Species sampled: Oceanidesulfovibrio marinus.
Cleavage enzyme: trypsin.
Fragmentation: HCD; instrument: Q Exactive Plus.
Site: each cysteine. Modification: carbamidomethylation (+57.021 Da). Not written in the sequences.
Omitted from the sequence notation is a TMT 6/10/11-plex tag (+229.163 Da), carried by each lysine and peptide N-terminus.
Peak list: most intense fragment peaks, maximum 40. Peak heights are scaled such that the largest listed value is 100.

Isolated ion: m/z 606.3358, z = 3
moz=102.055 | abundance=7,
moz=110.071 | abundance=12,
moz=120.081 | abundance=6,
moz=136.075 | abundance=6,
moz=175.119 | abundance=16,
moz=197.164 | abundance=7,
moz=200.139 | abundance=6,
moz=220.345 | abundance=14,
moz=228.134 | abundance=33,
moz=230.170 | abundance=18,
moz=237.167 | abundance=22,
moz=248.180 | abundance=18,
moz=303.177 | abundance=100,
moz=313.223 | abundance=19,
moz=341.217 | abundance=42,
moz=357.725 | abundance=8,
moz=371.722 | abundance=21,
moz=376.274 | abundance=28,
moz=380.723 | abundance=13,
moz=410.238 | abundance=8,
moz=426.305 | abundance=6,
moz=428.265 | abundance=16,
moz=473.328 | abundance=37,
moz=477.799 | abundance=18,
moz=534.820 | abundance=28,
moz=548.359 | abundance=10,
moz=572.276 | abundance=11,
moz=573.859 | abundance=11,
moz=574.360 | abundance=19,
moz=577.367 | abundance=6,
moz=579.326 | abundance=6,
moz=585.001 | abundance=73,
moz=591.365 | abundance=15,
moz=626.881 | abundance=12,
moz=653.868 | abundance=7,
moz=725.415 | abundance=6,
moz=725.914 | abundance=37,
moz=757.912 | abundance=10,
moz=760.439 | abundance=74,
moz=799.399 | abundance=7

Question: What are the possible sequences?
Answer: RINELVNLAM(+15.99)DQR
Conf.: confident, 99%

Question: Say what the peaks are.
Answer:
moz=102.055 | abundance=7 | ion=immonium E,
moz=110.071 | abundance=12 | ion=none,
moz=120.081 | abundance=6 | ion=none,
moz=136.075 | abundance=6 | ion=none,
moz=175.119 | abundance=16 | ion=y1,
moz=197.164 | abundance=7 | ion=none,
moz=200.139 | abundance=6 | ion=none,
moz=220.345 | abundance=14 | ion=none,
moz=228.134 | abundance=33 | ion=none,
moz=230.170 | abundance=18 | ion=cleaved tag,
moz=237.167 | abundance=22 | ion=none,
moz=248.180 | abundance=18 | ion=none,
moz=303.177 | abundance=100 | ion=y2,
moz=313.223 | abundance=19 | ion=none,
moz=341.217 | abundance=42 | ion=none,
moz=357.725 | abundance=8 | ion=none,
moz=371.722 | abundance=21 | ion=b4(2+),
moz=376.274 | abundance=28 | ion=none,
moz=380.723 | abundance=13 | ion=none,
moz=410.238 | abundance=8 | ion=none,
moz=426.305 | abundance=6 | ion=none,
moz=428.265 | abundance=16 | ion=b5(2+),
moz=473.328 | abundance=37 | ion=none,
moz=477.799 | abundance=18 | ion=b6(2+),
moz=534.820 | abundance=28 | ion=b7(2+),
moz=548.359 | abundance=10 | ion=none,
moz=572.276 | abundance=11 | ion=y5-CH4SO,
moz=573.859 | abundance=11 | ion=none,
moz=574.360 | abundance=19 | ion=none,
moz=577.367 | abundance=6 | ion=none,
moz=579.326 | abundance=6 | ion=none,
moz=585.001 | abundance=73 | ion=parent-CH4SO(3+),
moz=591.365 | abundance=15 | ion=b8(2+),
moz=626.881 | abundance=12 | ion=b9(2+),
moz=653.868 | abundance=7 | ion=none,
moz=725.415 | abundance=6 | ion=b4-NH3,
moz=725.914 | abundance=37 | ion=none,
moz=757.912 | abundance=10 | ion=b11(2+),
moz=760.439 | abundance=74 | ion=none,
moz=799.399 | abundance=7 | ion=y7-CH4SO

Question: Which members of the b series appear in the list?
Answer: b4, b5, b6, b7, b8, b9 and b11.

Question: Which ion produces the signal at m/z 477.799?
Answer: The signal at m/z 477.799 corresponds to b6(2+), namely the first 6 residues (RINELV), charge 2+.